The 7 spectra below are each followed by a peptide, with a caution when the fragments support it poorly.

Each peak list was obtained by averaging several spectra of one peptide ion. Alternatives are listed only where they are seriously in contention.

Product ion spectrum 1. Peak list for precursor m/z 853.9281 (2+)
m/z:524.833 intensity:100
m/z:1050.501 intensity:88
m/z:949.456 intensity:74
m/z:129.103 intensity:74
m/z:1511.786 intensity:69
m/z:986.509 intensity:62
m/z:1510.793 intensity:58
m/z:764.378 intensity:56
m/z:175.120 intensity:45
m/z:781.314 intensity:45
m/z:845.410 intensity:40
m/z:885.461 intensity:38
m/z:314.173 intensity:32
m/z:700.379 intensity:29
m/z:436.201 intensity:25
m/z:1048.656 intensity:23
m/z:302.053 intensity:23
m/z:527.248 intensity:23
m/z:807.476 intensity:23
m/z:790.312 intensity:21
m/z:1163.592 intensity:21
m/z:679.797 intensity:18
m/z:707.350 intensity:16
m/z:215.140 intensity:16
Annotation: 175.120 -> y1; 436.201 -> y3; 707.350 -> y6; 764.378 -> y7; 949.456 -> y9; 1050.501 -> y10; 1163.592 -> y11; 215.140 -> b2; 700.379 -> y7-64; 885.461 -> y9-64; 986.509 -> y10-64; 527.248 -> b5-17; 845.410 -> p-17^2+
Best match: LTTNNLTGQGGTINM[Oxidation]R
How sure: very strong
Alternative assignments: none found
Mods: oxidation on M15; Order not fixed by the main ion series: L1-T2, T3-N5, G8-Q9, G11-I13, N14-M15

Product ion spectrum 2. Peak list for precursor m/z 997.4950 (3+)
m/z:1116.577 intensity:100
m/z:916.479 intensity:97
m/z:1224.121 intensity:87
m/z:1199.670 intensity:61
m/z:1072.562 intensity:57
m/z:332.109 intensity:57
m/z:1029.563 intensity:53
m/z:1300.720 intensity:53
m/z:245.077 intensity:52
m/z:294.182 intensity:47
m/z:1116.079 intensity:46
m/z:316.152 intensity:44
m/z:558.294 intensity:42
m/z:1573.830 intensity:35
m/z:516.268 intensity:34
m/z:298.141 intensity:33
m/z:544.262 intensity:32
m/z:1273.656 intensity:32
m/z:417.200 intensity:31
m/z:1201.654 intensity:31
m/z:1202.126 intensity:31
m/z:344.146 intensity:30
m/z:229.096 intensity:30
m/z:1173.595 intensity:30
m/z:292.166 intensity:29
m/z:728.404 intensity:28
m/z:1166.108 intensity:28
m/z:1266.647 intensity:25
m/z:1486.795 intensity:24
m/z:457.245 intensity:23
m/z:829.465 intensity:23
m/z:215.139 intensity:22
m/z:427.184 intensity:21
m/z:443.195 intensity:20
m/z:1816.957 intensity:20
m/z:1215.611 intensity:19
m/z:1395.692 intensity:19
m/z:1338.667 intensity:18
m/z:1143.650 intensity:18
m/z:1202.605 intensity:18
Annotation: 294.182 -> y2; 457.245 -> y3; 558.294 -> y4; 728.404 -> y6; 916.479 -> y8; 1029.563 -> y9; 1199.670 -> y11; 1300.720 -> y12; 1486.795 -> y13; 1573.830 -> y14; 1816.957 -> y16; 1072.562 -> y19^2+; 1116.079 -> y20^2+; 1173.595 -> y21^2+; 1224.121 -> y22^2+; 1273.656 -> y23^2+; 1395.692 -> y25^2+; 316.152 -> b3; 544.262 -> b5; 1215.611 -> y22-17^2+; 298.141 -> b3-18; 427.184 -> b4-18; 516.268 -> a5; 215.139 -> int. IT; 245.077 -> int. DE; 292.166 -> int. YK; 332.109 -> int. SDE; 344.146 -> int. DEV; 443.195 -> int. PMVD; 1116.577 -> y20^2+ iso1
Best match: LSDEVTDSPMVDKSWTGLISTGITYKF
How sure: very strong
Alternative assignments: none found
Mods: none; Order not fixed by the main ion series: L1-S2, P9-V11, D12-K13, G17-L18, S20-T21, G22-I23, K26-F27

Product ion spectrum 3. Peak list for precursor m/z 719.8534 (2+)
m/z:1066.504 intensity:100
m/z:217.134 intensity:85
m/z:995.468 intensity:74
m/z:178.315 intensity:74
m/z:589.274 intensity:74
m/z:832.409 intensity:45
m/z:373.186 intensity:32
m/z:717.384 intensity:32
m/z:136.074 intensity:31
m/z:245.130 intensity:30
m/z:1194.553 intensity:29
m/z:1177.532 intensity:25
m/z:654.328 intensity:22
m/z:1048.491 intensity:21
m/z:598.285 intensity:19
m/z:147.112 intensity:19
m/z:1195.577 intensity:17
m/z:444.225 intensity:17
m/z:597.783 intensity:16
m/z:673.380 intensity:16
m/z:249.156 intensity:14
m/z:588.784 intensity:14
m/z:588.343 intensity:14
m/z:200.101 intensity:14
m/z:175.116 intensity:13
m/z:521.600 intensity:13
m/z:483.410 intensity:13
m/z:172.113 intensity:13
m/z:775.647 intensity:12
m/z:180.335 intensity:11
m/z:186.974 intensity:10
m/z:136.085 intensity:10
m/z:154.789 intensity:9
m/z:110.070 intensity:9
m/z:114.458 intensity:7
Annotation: 147.112 -> y1; 588.343 -> y5; 717.384 -> y6; 832.409 -> y7; 995.468 -> y8; 1066.504 -> y9; 1194.553 -> y10; 597.783 -> y10^2+; 654.328 -> y11^2+; 245.130 -> b2; 373.186 -> b3; 444.225 -> b4; 589.274 -> b10^2+; 1048.491 -> y9-18; 588.784 -> y10-18^2+; 217.134 -> a2; 200.101 -> int. QA; 136.074 -> imm(Y); 598.285 -> y10^2+ iso1
Best match: MLQAYDEGRLDK
How sure: very strong
Alternative assignments: none found
Mods: none; Order not fixed by the main ion series: G8-L10

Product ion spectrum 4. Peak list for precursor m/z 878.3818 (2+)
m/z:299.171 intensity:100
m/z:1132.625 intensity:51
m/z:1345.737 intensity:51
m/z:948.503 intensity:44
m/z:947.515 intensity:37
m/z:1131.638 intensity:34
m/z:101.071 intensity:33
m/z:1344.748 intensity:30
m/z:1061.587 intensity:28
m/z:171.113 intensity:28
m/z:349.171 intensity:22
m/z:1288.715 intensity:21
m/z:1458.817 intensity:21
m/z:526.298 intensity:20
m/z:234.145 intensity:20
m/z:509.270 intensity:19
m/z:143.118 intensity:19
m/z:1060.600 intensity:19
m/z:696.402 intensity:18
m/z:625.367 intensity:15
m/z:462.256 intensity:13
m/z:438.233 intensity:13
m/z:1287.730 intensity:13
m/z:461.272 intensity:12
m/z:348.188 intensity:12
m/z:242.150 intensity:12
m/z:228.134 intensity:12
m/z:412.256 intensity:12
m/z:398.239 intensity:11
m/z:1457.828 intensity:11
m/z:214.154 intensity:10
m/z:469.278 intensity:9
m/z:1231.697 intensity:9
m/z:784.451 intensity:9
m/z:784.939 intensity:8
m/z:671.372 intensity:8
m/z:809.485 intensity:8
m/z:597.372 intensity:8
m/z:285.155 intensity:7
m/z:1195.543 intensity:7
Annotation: 101.071 -> imm(Q)
Best match: MEGELTN[Deamidated]TMTQWADK
How sure: weak
Alternative assignments: none found

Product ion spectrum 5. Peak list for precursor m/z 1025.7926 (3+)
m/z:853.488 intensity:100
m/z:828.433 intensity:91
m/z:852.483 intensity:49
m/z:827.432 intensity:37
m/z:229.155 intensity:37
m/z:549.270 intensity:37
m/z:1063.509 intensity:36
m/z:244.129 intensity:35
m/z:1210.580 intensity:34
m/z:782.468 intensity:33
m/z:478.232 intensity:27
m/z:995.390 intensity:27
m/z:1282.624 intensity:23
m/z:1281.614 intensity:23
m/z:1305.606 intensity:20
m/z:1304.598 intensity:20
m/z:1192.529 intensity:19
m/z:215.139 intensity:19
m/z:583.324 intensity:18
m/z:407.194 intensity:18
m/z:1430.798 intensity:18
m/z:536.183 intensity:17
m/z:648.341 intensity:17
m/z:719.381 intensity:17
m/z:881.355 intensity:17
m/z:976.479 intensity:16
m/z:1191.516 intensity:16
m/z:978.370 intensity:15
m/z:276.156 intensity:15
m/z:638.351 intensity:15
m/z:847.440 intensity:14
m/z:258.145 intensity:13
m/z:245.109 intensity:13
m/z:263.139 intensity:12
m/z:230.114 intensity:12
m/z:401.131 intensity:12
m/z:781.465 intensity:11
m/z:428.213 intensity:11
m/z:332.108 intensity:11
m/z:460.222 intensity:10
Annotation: 276.156 -> y2; 407.194 -> y3; 478.232 -> y4; 549.270 -> y5; 648.341 -> y6; 719.381 -> y7; 847.440 -> y8; 976.479 -> y9; 1063.509 -> y10; 1210.580 -> y11; 1281.614 -> y12; 536.183 -> b5; 881.355 -> b8; 1305.606 -> b12; 258.145 -> y2-18; 460.222 -> y4-18; 978.370 -> b9-18; 230.114 -> int. SAA; 332.108 -> int. TDD; 428.213 -> int. EQAV; 1282.624 -> y12 iso1
Best match: MGTMDPTFN[Deamidated]PVITDDSAAFSEQAVAAMEK
How sure: very strong
Alternative assignments: none found
Mods: deamidation on N9; Order not fixed by the main ion series: M1-D5, P6-F8, N9-I12, T13-A17, E28-K29

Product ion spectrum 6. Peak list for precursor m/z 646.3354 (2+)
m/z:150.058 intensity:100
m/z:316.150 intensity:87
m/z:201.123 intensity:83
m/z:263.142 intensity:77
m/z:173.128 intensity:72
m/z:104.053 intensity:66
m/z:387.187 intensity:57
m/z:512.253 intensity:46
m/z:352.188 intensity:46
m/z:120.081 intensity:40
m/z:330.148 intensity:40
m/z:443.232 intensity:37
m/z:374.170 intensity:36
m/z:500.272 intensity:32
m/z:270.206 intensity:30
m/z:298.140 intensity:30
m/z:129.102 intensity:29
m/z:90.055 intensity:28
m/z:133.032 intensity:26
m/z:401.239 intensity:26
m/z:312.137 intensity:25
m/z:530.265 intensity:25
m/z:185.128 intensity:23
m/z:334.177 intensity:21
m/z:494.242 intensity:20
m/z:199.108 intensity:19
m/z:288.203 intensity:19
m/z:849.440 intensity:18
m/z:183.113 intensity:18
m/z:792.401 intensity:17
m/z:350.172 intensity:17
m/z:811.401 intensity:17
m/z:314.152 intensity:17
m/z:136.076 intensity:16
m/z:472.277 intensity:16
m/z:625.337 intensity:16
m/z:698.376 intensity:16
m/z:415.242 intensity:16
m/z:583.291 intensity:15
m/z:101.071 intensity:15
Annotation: 150.058 -> y1; 263.142 -> y2; 350.172 -> y3; 792.401 -> y7; 201.123 -> b2; 316.150 -> b3; 500.272 -> b5; 698.376 -> b7; 183.113 -> b2-18; 298.140 -> b3-18; 811.401 -> b8-18; 173.128 -> a2; 472.277 -> a5; 185.128 -> int. IA; 199.108 -> int. PT; 312.137 -> int. PTM-18; 330.148 -> int. PTM; 387.187 -> int. SDIA; 443.232 -> int. PTML; 530.265 -> int. PTMLS; 104.053 -> imm(M)
Best match: LSDIAPTMLSLM
How sure: very strong
Alternative assignments: none found
Mods: none; Order not fixed by the main ion series: L1-S2, I4-A5, P6-T7, M8-L9

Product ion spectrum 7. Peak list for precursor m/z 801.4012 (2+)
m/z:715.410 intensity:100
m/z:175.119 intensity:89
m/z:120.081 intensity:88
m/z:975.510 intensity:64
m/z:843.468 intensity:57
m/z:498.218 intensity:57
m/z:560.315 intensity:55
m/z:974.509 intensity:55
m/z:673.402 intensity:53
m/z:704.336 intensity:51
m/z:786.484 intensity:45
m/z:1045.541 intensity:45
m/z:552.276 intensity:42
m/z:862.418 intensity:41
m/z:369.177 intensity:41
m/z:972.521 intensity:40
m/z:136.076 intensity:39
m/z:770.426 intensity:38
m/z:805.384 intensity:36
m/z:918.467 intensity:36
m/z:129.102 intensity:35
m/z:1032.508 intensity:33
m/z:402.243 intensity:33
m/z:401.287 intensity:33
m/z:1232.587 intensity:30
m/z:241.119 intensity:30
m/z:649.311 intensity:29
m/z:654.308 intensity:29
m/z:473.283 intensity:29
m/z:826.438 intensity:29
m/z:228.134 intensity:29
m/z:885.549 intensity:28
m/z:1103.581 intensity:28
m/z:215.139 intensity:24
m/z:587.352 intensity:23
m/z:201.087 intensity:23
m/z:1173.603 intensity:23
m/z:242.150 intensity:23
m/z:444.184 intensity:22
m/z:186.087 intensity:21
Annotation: 175.119 -> y1; 401.287 -> y3; 587.352 -> y5; 715.410 -> y7; 843.468 -> y8; 974.509 -> y9; 1045.541 -> y10; 1173.603 -> y11; 826.438 -> y8-17; 975.510 -> y9 iso1
Best match: LN[Deamidated]AEQAMQGAADILR
How sure: very strong
Alternative assignments: none found
Mods: deamidation on N2; Order not fixed by the main ion series: L1-E4, G9-A10, A11-D12

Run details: Organism: Escherichia coli. Fragmentation used: HCD.